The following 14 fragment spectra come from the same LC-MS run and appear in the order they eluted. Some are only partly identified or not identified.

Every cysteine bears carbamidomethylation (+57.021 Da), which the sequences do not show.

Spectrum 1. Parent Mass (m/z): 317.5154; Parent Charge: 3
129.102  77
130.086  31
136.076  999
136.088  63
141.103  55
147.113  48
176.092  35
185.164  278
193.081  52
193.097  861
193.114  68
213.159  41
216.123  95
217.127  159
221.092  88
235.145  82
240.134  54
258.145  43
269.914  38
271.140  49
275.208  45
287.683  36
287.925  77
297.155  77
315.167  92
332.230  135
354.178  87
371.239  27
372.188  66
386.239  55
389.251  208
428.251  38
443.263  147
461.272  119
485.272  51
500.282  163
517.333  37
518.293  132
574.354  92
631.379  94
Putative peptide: GYVIEK[GG]K - firm, 99%
Explained intensity: 65%
Species: Mus musculus
Stretches of unproven order: G1-Y2
Annotated peaks:
- 129.102: y1-H2O
- 130.086: y1-NH3
- 136.076: Imm-Y
- 147.113: y1
- 185.164: int. VI-CO
- 193.097: a2
- 213.159: int. VI
- 221.092: b2
- 354.178: int. EK[GG]-H2O
- 371.239: y2-H2O
- 372.188: int. EK[GG]
- 389.251: y2
- 485.272: int. IEK[GG]
- 500.282: y3-H2O
- 518.293: y3
- 631.379: y4

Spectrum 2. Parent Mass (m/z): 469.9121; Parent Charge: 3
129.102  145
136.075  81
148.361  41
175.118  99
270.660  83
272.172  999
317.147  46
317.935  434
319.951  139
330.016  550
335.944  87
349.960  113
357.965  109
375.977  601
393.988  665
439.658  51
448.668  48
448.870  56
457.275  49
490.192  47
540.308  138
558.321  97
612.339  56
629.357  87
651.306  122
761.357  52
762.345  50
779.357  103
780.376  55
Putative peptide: KISQTAQTYDPR - firm, 99%
Explained intensity: 40%
Species: Mus musculus
Stretches of unproven order: K1-Q4, T8-D10
Annotated peaks:
- 136.075: Imm-Y
- 175.118: y1
- 270.660: b5-H2O 2+
- 272.172: y2
- 317.147: y5-H2O 2+
- 457.275: b4
- 540.308: b5-H2O
- 558.321: b5
- 612.339: b6-NH3
- 629.357: b6
- 651.306: y5
- 761.357: y6-H2O
- 762.345: y6-NH3
- 779.357: y6

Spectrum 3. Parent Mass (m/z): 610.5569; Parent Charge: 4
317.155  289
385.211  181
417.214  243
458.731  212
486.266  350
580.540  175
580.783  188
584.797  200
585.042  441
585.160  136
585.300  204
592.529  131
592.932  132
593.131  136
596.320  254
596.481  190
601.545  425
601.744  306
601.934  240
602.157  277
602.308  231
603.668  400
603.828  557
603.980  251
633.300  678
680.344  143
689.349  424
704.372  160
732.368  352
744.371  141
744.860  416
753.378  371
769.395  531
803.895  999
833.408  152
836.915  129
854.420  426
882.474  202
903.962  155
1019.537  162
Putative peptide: TREVM[Oxidation]VTTQEQTHISHEQIR - good, 90%
Explained intensity: 55%
Species: Mus musculus
Stretches of unproven order: T1-V4, E10-T12, S15-R20
Annotated peaks:
- 317.155: b5 2+
- 417.214: b7 2+
- 458.731: b8-H2O 2+
- 486.266: b4
- 633.300: b5
- 680.344: y11-H2O 2+
- 689.349: y11 2+
- 704.372: a6
- 732.368: b6
- 744.371: y12-H2O 2+
- 744.860: y12-NH3 2+
- 753.378: y12 2+
- 769.395: y6
- 803.895: y13 2+
- 833.408: b7
- 854.420: y14 2+
- 882.474: y7
- 903.962: y15 2+
- 1019.537: y8

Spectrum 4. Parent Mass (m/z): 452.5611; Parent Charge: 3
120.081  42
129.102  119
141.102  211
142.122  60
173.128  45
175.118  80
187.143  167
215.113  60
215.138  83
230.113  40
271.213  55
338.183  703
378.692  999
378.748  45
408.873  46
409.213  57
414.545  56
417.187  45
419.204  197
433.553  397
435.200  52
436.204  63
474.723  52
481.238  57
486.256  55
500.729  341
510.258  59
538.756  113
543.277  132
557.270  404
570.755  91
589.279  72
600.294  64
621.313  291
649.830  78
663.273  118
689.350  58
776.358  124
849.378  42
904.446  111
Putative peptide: K[GG]LEDFRDYR - firm, 99%
Explained intensity: 50%
Stretches of unproven order: F5-D7
Annotated peaks:
- 120.081: Imm-F
- 175.118: y1
- 338.183: y2
- 378.692: y5 2+
- 419.204: int. DFR
- 435.200: y3-H2O
- 436.204: y6 2+
- 500.729: y7 2+
- 557.270: y8 2+
- 600.294: b4

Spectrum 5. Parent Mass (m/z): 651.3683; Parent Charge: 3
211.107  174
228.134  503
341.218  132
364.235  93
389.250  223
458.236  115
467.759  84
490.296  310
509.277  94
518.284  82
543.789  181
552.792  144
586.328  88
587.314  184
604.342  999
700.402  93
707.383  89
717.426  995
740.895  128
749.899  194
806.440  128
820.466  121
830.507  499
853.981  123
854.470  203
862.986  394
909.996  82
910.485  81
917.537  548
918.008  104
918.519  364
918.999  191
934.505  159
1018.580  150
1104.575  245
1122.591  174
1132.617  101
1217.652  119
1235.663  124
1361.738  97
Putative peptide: VQLLHTQNTSLINTK[GG]K - firm, 99%
Explained intensity: 89%
Stretches of unproven order: V1-Q2, T6-Q7, K15-K16
Annotated peaks:
- 211.107: b2-NH3
- 228.134: b2
- 341.218: b3
- 364.235: int. LLH
- 389.250: y2
- 458.236: int. NTK[GG]
- 467.759: b8 2+
- 490.296: y3
- 509.277: b9-H2O 2+
- 518.284: b9 2+
- 552.792: b10-H2O 2+
- 586.328: y4-H2O
- 587.314: y4-NH3
- 604.342: y4
- 700.402: y5-NH3
- 717.426: y5
- 740.895: y12-H2O 2+
- 749.899: y12 2+
- 806.440: y13 2+
- 820.466: b7
- 830.507: y6
- 853.981: y14-H2O 2+
- 854.470: y14-NH3 2+
- 862.986: y14 2+
- 917.537: y7
- 918.008: y15-H2O 2+
- 934.505: b8
- 1018.580: y8
- 1104.575: b10-H2O
- 1122.591: b10
- 1132.617: y9
- 1217.652: b11-H2O
- 1235.663: b11
- 1361.738: y11

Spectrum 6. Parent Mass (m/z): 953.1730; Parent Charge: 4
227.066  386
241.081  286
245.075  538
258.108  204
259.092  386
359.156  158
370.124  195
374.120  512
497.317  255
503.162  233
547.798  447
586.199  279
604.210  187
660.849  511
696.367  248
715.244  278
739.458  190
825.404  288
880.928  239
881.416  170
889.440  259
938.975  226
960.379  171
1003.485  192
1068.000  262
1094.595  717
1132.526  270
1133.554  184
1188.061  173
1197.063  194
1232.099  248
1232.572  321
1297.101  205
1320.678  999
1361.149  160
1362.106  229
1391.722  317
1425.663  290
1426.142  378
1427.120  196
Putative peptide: [Acetyl]-SDEETEQVEEEAQEEEVQEEAPEPEEK[GG]PRPK - firm, 99%
Explained intensity: 83%
Species: Mus musculus
Stretches of unproven order: S1-D2, E6-V8, A12-Q13, P22-E23, P24-E26, P28-K31
Annotated peaks:
- 227.066: b2-H2O
- 241.081: int. EE-H2O
- 245.075: b2
- 258.108: int. EQ
- 259.092: int. EE
- 359.156: int. TEQ
- 374.120: b3
- 497.317: y4
- 503.162: b4
- 547.798: y8 2+
- 586.199: b5-H2O
- 604.210: b5
- 660.849: y10 2+
- 696.367: y11 2+
- 715.244: b6-H2O
- 739.458: y5
- 825.404: y13 2+
- 880.928: y14-NH3 2+
- 889.440: y14 2+
- 938.975: y15 2+
- 960.379: b8
- 1003.485: y16 2+
- 1068.000: y17 2+
- 1094.595: y8
- 1132.526: y18 2+
- 1188.061: y19-NH3 2+
- 1232.099: y20 2+
- 1320.678: y10
- 1361.149: y22 2+
- 1391.722: y11
- 1425.663: y23 2+

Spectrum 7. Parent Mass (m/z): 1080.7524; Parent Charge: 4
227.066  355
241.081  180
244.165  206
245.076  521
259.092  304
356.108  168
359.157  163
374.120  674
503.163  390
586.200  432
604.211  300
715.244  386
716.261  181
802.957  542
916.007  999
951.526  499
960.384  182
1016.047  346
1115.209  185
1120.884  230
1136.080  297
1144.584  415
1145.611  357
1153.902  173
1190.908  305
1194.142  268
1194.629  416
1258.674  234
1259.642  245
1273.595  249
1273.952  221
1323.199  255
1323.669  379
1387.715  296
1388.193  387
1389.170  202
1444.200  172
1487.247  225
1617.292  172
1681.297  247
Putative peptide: [Acetyl]-SDEETEQVEEEAQEEEVQEEAPEPEEKPRPK[GG]LTAPK - tentative, 55%; [Acetyl]-SDEETEQVEEEAQEEEVQEEAPEPEEK[GG]PRPKLTAPK - speculative, 35%
Localization is not certain.
Species: Mus musculus
Annotated peaks, assuming the first:
- 227.066: b2-H2O
- 241.081: int. EE-H2O
- 244.165: y2
- 245.076: b2
- 259.092: int. EE
- 356.108: b3-H2O
- 359.157: int. TEQ
- 374.120: b3
- 503.163: b4
- 586.200: b5-H2O
- 604.211: b5
- 715.244: b6-H2O
- 802.957: y13 2+
- 916.007: y15 2+
- 951.526: y16 2+
- 960.384: b8
- 1016.047: y17 2+
- 1120.884: y28 3+
- 1136.080: y19-NH3 2+
- 1144.584: y19 2+
- 1153.902: y29 3+
- 1194.142: y20 2+
- 1258.674: y21 2+
- 1323.199: y22 2+
- 1387.715: y23 2+
- 1487.247: y25 2+

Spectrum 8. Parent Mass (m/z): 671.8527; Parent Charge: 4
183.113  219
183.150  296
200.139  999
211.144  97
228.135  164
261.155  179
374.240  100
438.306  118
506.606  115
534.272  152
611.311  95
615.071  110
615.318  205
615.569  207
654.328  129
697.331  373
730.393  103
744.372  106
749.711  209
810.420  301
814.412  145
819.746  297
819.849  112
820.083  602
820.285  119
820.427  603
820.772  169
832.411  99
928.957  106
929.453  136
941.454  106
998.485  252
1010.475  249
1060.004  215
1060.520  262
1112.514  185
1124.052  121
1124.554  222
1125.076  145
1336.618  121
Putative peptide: NLPIKVYGHNVISHNGMIYCLGGK - firm, 99%
Explained intensity: 72%
Species: Mus musculus
Stretches of unproven order: N1-L2, P3-I4, G8-I12, S13-H14, G22-K24
Annotated peaks:
- 183.150: int. LP-CO
- 200.139: a2
- 211.144: int. LP
- 228.135: b2
- 261.155: y3
- 374.240: y4
- 438.306: int. PIKV
- 534.272: y5
- 615.071: y22 4+
- 615.318: y22 4+ 13C
- 615.569: y22 4+ 13C2
- 697.331: y6
- 749.711: y20 3+
- 810.420: y7
- 819.746: y22 3+
- 820.083: y22 3+ 13C
- 928.957: y17 2+
- 929.453: y17 2+ 13C
- 941.454: y8
- 998.485: y9
- 1010.475: y18 2+
- 1060.004: y19 2+
- 1112.514: y10
- 1124.052: y20 2+
- 1124.554: y20 2+ 13C
- 1336.618: y12

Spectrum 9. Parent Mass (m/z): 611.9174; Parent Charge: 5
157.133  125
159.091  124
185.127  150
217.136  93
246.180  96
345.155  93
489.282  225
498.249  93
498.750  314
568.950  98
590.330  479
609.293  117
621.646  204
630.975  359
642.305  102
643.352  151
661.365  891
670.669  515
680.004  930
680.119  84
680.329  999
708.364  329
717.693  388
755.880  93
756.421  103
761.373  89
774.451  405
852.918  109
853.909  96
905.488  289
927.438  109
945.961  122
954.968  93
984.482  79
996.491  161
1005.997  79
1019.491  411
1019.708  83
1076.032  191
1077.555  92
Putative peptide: IAVGIHHAHHHYHHGWFIMIATGWVK - good, 90%
Explained intensity: 61%
Species: Mus musculus
Stretches of unproven order: I1-A2, V3-H13, H14-G15, G23-W24, V25-K26
Annotated peaks:
- 157.133: a2
- 159.091: Imm-W
- 185.127: b2
- 246.180: y2
- 345.155: int. TGW
- 489.282: y4
- 568.950: b15 3+
- 590.330: y5
- 630.975: b16 3+
- 643.352: y6-H2O
- 661.365: y6
- 680.004: b17 3+
- 717.693: b18 3+
- 755.880: b13 2+
- 761.373: b19 3+
- 774.451: y7
- 852.918: b15 2+
- 905.488: y8
- 945.961: b16 2+
- 1019.491: b17 2+
- 1076.032: b18 2+

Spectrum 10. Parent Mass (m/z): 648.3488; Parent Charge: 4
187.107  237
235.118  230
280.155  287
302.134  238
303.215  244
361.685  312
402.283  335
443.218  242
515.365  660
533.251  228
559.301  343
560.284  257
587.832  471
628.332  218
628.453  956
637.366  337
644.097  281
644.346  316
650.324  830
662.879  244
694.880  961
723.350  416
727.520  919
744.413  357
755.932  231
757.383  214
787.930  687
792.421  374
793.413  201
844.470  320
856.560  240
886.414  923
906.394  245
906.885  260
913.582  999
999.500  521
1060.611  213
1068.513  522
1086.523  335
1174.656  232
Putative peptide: QTIPHYYLSVDVNM[Oxidation]GEVLLVRK - firm, 99%
Explained intensity: 86%
Species: Mus musculus
Stretches of unproven order: Q1-Y7, R21-K22
Annotated peaks:
- 187.107: int. SV
- 235.118: int. PH
- 280.155: b5-H2O 2+
- 302.134: int. SVD
- 303.215: y2
- 361.685: b6-H2O 2+
- 402.283: y3
- 443.218: b7-H2O 2+
- 515.365: y4
- 559.301: b5-H2O
- 560.284: b5-NH3
- 587.832: y10 2+
- 628.453: y5
- 637.366: y11 2+
- 644.097: p-NH3 4+
- 644.346: p-NH3 4+ 13C
- 650.324: b11-H2O 2+
- 662.879: y12-CH4SO 2+
- 694.880: y12 2+
- 723.350: b6-NH3
- 727.520: y6
- 744.413: y13 2+
- 755.932: y14-CH4SO 2+
- 787.930: y14 2+
- 844.470: y15 2+
- 856.560: y7
- 886.414: b7-NH3
- 913.582: y8
- 999.500: b8-NH3
- 1060.611: y9
- 1086.523: b9-NH3
- 1174.656: y10

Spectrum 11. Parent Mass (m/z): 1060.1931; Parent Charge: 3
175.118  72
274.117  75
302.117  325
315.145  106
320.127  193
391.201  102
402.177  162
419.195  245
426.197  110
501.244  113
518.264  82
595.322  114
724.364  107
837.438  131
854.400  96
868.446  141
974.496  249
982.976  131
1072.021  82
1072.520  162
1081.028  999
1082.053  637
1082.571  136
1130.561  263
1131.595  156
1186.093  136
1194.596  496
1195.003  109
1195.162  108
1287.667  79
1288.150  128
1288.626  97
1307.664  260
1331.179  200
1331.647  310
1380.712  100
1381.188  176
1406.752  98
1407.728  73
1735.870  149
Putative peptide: STMVVSWQVPVNDGGSQVIGYHLEYKER - firm, 99%
Explained intensity: 72%
Species: Mus musculus
Stretches of unproven order: S1-M3, S6-Q8, P10-V11, N12-D13, G14-Q17, G20-Y21, Y25-E27
Annotated peaks:
- 175.118: y1
- 274.117: int. SW
- 302.117: b3-H2O
- 315.145: int. WQ
- 320.127: b3
- 391.201: a4
- 402.177: int. SWQ
- 419.195: b4
- 426.197: int. PVND
- 501.244: int. VSWQ
- 518.264: b5
- 595.322: y4
- 724.364: y5
- 837.438: y6
- 868.446: y15 2+
- 974.496: y7
- 982.976: y17 2+
- 1072.021: y19-H2O 2+
- 1072.520: y19-NH3 2+
- 1081.028: y19 2+
- 1130.561: y20 2+
- 1186.093: y21-NH3 2+
- 1194.596: y9
- 1307.664: y10
- 1331.179: y23 2+
- 1380.712: y24 2+
- 1406.752: y11
- 1735.870: y15

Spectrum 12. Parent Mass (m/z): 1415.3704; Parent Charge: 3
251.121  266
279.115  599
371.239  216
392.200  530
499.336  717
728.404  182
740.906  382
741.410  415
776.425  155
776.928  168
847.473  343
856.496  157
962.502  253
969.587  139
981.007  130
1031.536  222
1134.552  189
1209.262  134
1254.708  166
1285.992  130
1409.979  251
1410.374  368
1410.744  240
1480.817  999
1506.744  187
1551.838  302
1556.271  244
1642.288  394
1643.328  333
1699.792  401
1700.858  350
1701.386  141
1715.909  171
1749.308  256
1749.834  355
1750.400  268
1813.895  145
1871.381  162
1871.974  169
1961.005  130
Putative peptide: MFIIDKVDGDVCSLNEFSITGSTYAPEGEVLKNDKPVR - good, 90%
Explained intensity: 58%
Species: Mus musculus
Stretches of unproven order: M1-F2, I4-V7, G9-D10, V11-Y24, P26-E27, G28-V30, N33-D34, P36-R38
Annotated peaks:
- 251.121: a2
- 279.115: b2
- 371.239: y3
- 392.200: b3
- 499.336: y4
- 728.404: y6
- 740.906: y13 2+
- 741.410: y13 2+ 13C
- 776.425: y14 2+
- 776.928: y14 2+ 13C
- 847.473: b7
- 856.496: y7
- 962.502: b8
- 969.587: y8
- 1134.552: b10
- 1254.708: y11
- 1480.817: y13
- 1551.838: y14
- 1749.834: b32-H2O 2+

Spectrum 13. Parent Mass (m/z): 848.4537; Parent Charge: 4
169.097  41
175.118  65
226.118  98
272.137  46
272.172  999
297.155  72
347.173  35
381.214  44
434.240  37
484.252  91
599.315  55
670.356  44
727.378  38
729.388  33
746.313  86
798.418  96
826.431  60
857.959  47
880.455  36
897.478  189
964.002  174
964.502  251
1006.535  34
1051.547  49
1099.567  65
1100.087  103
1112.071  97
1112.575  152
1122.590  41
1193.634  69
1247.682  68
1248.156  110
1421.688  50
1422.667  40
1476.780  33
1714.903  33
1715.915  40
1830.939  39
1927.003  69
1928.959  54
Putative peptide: APPSVFAQVPQAPPVLVFKLTADFRDDPDPR - good, 90%
Explained intensity: 58%
Species: Mus musculus
Stretches of unproven order: A1-P2, P3-F6, P10-Q11, P13-D27, P28-D29
Annotated peaks:
- 169.097: b2
- 175.118: y1
- 226.118: int. PQ
- 272.137: int. RD
- 272.172: y2
- 297.155: int. PQA
- 347.173: int. FAQ
- 381.214: int. PPSV
- 434.240: b5-H2O
- 484.252: y4
- 599.315: b6
- 670.356: b7
- 798.418: b8
- 880.455: b9-NH3
- 897.478: b9
- 1099.567: y19 2+
- 1122.590: b11
- 1193.634: b12
- 1247.682: y22 2+

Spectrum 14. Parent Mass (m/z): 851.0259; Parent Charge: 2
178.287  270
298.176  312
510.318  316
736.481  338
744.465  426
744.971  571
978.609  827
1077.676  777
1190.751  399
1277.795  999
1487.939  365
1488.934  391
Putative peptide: VNPLSLVEIILHVVR - firm, 99%
Explained intensity: 95%
Species: Mus musculus
Stretches of unproven order: V1-N2, P3-L4, E8-I9, H12-R15
Annotated peaks:
- 298.176: int. PLS
- 510.318: y4
- 736.481: y6
- 744.465: y13 2+
- 744.971: y13 2+ 13C
- 978.609: y8
- 1077.676: y9
- 1190.751: y10
- 1277.795: y11
- 1487.939: y13
- 1488.934: y13 13C

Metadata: The specimen is from Mus musculus. Experimental condition: material: tibialis anterior muscle (pooled); extract: diGly (K-ε-GG) ubiquitin remnant peptide enrichment. Cleavage enzyme: trypsin. The instrument was Orbitrap Fusion Lumos, and the fragmentation method was HCD.